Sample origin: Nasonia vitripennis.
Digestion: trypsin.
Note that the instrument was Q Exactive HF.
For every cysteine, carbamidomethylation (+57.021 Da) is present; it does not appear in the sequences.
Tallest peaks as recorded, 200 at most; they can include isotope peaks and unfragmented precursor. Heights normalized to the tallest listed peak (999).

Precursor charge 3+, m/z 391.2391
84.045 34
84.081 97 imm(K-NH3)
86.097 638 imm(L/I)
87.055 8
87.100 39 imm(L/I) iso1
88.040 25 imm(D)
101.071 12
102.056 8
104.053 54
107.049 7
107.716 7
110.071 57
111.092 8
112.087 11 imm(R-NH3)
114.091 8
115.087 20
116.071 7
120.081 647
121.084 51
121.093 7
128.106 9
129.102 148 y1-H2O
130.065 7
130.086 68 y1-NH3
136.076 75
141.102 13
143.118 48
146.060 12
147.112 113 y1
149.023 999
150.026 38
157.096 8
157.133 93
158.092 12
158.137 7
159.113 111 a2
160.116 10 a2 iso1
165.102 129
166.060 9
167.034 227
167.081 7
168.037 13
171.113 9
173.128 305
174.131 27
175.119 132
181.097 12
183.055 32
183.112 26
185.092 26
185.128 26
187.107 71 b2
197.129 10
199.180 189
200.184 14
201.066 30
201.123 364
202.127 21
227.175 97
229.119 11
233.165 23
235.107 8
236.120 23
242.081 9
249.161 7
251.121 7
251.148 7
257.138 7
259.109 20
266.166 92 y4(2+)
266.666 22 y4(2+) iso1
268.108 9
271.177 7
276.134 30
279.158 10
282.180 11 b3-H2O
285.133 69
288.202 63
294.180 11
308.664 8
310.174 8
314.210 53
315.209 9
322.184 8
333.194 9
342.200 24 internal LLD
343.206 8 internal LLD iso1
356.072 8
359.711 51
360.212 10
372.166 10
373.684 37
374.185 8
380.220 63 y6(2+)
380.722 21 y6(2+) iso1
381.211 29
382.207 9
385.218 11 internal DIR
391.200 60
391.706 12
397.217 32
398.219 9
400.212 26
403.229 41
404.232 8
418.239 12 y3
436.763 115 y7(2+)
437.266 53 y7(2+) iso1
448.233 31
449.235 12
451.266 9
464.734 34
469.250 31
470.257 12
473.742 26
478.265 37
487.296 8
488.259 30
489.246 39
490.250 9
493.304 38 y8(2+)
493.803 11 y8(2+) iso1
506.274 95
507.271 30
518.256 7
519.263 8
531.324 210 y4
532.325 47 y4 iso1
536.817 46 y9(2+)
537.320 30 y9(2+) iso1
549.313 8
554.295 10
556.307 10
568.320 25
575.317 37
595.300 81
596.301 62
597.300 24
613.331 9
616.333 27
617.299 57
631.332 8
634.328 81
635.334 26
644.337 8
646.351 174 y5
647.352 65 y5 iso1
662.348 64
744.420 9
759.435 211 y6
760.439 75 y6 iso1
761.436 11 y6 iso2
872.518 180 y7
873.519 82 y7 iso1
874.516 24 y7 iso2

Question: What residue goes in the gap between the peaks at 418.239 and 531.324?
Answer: The gap amounts to 113.085; the matching residue is leucine or isoleucine (L/I) at residue mass 113.084.

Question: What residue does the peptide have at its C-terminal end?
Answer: K, lysine.

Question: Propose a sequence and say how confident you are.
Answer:
  VSILLDIRDK, 0.99